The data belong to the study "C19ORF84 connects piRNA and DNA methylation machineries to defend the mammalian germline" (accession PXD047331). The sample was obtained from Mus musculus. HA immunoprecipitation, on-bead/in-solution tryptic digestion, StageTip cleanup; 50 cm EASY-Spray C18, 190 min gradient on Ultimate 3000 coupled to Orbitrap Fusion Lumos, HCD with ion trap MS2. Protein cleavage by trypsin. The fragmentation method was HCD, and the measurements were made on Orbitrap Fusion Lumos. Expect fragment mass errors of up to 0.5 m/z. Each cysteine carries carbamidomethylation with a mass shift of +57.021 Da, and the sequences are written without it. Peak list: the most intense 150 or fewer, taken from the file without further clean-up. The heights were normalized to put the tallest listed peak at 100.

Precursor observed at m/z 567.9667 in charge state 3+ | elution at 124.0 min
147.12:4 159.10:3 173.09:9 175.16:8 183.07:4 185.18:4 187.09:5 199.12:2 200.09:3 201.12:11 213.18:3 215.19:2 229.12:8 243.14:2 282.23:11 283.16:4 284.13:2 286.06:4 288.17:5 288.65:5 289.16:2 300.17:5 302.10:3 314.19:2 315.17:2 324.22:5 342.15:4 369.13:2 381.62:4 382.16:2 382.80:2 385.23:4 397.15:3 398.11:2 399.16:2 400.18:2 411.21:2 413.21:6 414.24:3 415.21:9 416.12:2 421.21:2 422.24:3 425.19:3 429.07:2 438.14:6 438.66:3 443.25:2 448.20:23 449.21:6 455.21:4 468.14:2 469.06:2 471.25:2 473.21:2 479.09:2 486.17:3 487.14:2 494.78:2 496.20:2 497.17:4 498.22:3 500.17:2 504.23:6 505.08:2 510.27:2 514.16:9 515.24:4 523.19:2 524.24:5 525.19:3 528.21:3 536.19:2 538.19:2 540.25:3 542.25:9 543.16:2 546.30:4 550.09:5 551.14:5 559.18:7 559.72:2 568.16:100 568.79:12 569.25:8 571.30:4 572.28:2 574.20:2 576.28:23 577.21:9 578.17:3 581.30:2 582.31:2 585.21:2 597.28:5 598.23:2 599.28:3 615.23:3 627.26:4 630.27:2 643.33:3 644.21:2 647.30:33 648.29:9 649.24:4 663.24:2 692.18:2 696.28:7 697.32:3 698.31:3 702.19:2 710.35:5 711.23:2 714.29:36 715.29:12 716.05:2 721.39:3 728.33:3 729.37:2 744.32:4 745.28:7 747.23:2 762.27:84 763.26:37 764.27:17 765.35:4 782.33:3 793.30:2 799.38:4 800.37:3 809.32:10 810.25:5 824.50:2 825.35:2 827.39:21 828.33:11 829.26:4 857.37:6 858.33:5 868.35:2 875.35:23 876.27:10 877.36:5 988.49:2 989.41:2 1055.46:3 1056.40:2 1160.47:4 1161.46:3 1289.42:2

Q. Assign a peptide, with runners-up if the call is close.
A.
* VTVLEGDILDAQCLR (99%)

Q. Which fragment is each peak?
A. y1 (175.16); y2 (288.17); y3 (448.20); y4 (576.28); y5 (647.30); y6 (762.27); y7 (875.35); y8 (988.49); y10 (1160.47); b2 (201.12); b3 (300.17); b4 (413.21); b5 (542.25); b6 (599.28); b7 (714.29); b8 (827.39); b10 (1055.46); y4-NH3 (559.18); y6-H2O (744.32); y6-NH3 (745.28); b3-H2O (282.23); b7-H2O (696.28); b8-H2O (809.32); a2 (173.09); y3+i (449.21); b5+i (543.16); y4+i (577.21); y5+i (648.29); b7-H2O+i (697.32); b7+i (715.29); y6+i (763.26); b8-H2O+i (810.25); b8+i (828.33); y7+i (876.27); b10+i (1056.40); y10+i (1161.46)

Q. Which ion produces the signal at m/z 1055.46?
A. m/z 1055.46 = b10; the first 10 residues (VTVLEGDILD), charge 1+.

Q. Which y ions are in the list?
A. y1, y2, y3, y4, y5, y6, y7, y8 and y10.